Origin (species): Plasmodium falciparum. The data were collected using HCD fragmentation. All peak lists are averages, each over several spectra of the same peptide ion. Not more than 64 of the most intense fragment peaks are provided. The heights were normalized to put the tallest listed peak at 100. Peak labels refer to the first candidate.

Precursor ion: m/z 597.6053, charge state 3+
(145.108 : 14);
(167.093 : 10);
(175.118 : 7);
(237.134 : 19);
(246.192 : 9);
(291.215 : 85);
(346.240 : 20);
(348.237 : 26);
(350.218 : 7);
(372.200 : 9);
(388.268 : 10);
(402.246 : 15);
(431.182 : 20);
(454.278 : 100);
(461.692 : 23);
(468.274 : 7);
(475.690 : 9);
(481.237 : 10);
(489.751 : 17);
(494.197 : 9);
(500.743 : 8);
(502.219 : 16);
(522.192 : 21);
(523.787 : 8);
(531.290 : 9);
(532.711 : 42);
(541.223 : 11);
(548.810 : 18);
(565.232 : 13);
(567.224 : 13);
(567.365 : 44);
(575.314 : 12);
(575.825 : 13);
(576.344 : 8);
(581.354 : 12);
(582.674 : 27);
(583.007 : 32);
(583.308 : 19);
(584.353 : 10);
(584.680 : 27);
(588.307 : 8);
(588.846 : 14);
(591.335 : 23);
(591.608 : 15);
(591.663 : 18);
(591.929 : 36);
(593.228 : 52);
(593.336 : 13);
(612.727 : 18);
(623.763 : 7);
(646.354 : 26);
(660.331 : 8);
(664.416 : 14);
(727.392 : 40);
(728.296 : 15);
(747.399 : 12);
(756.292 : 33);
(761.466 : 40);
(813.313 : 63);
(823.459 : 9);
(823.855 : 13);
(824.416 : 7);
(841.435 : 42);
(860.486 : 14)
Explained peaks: 145.11 -> intact tag | 291.22 -> y_1 | 454.28 -> y_2 | 475.69 -> b_7++ | 481.24 -> y_6-NH3++ | 489.75 -> y_6++ | 494.20 -> a_3 | 522.19 -> b_3 | 532.71 -> b_8++ | 565.23 -> a_4 | 567.37 -> y_3 | 591.93 -> precursor-NH3+++ | 593.23 -> b_4 | 612.73 -> b_9++ | 727.39 -> y_4 | 728.30 -> a_5 | 756.29 -> b_5 | 813.31 -> b_6 | 824.42 -> y_5-NH3 | 841.44 -> y_5
Likeliest peptide: [+144.1021]-GC[+57.0215]C[+57.0215]AYGHNC[+57.0215]LYK[+144.1021]
Confidence in the match: secure
Modified residues: an iTRAQ 4-plex tag on the N-terminus, carbamidomethylation on C2, carbamidomethylation on C3, carbamidomethylation on C9 and an iTRAQ 4-plex tag on K12
Formula: C70[13C]6H115N21[15N]2O21S3
Backbone bonds with an ion: 9 of 11
Residues the ladder does not order: G1-C3